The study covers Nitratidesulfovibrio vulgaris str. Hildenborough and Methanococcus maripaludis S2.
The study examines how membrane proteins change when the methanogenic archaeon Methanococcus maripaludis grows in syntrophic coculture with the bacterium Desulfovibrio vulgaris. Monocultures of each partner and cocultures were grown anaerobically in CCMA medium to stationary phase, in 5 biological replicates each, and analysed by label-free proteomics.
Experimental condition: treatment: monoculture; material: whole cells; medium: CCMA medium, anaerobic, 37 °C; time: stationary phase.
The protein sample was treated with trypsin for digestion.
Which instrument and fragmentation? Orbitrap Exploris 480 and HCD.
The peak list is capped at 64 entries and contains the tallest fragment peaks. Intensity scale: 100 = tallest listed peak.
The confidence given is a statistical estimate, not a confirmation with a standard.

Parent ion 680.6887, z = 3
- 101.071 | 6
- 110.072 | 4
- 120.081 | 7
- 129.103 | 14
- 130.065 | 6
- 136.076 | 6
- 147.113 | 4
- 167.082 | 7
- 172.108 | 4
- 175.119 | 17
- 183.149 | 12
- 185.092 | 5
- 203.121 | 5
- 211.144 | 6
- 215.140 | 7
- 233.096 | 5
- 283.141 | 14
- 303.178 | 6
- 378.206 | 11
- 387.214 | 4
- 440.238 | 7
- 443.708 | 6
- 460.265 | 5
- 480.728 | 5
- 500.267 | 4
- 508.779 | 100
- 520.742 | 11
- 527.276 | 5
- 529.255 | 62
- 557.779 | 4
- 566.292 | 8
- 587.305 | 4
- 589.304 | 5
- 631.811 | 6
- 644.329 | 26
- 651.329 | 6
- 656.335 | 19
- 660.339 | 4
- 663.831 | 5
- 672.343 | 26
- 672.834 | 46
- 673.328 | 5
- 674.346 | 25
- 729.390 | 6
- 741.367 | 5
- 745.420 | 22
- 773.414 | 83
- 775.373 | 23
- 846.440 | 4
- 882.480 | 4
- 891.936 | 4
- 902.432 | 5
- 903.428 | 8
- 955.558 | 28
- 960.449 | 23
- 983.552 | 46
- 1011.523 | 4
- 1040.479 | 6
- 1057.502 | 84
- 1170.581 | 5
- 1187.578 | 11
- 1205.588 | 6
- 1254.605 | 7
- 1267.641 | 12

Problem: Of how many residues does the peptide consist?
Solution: 17 residues.

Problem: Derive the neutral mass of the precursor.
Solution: M = (m/z − 1.00728) × 3 = 2039.044 Da.

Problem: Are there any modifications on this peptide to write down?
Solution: No reportable modification.

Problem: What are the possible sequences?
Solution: RVMWTVPLPGQMGFHQR (high, 99%)

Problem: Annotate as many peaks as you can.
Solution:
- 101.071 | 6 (immonium Q)
- 110.072 | 4 (immonium H)
- 120.081 | 7 (b2-NH3²⁺)
- 129.103 | 14 (unassigned)
- 130.065 | 6 (unassigned)
- 136.076 | 6 (unassigned)
- 147.113 | 4 (unassigned)
- 167.082 | 7 (unassigned)
- 172.108 | 4 (unassigned)
- 175.119 | 17 (y1)
- 183.149 | 12 (internal PL-CO)
- 185.092 | 5 (unassigned)
- 203.121 | 5 (unassigned)
- 211.144 | 6 (internal PL)
- 215.140 | 7 (unassigned)
- 233.096 | 5 (unassigned)
- 283.141 | 14 (internal PGQ)
- 303.178 | 6 (y2)
- 378.206 | 11 (b6-H2O²⁺)
- 387.214 | 4 (b3)
- 440.238 | 7 (y3)
- 443.708 | 6 (y7-NH3²⁺)
- 460.265 | 5 (unassigned)
- 480.728 | 5 (y8²⁺)
- 500.267 | 4 (unassigned)
- 508.779 | 100 (unassigned)
- 520.742 | 11 (y9-NH3²⁺)
- 527.276 | 5 (unassigned)
- 529.255 | 62 (y9²⁺)
- 557.779 | 4 (unassigned)
- 566.292 | 8 (unassigned)
- 587.305 | 4 (y4)
- 589.304 | 5 (unassigned)
- 631.811 | 6 (unassigned)
- 644.329 | 26 (y5)
- 651.329 | 6 (unassigned)
- 656.335 | 19 (b5-H2O)
- 660.339 | 4 (unassigned)
- 663.831 | 5 (unassigned)
- 672.343 | 26 (unassigned)
- 672.834 | 46 (unassigned)
- 673.328 | 5 (unassigned)
- 674.346 | 25 (b5)
- 729.390 | 6 (unassigned)
- 741.367 | 5 (unassigned)
- 745.420 | 22 (a6)
- 773.414 | 83 (b6)
- 775.373 | 23 (y6)
- 846.440 | 4 (unassigned)
- 882.480 | 4 (unassigned)
- 891.936 | 4 (unassigned)
- 902.432 | 5 (unassigned)
- 903.428 | 8 (y7)
- 955.558 | 28 (a8)
- 960.449 | 23 (y8)
- 983.552 | 46 (b8)
- 1011.523 | 4 (unassigned)
- 1040.479 | 6 (y9-NH3)
- 1057.502 | 84 (y9)
- 1170.581 | 5 (y10)
- 1187.578 | 11 (unassigned)
- 1205.588 | 6 (unassigned)
- 1254.605 | 7 (unassigned)
- 1267.641 | 12 (y11)

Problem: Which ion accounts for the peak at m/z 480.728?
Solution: The ion y8²⁺ gives the peak at m/z 480.728; it corresponds to the last 8 residues (GQMGFHQR), charge 2+.

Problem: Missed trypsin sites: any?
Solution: The count is 1, after R1.

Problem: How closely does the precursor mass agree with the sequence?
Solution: Computed m/z 680.6855, giving +4.7 ppm error.

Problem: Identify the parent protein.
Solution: Large ribosomal subunit protein uL3 (rpl3, Q6LX10, Methanococcus maripaludis), residues 241 to 257.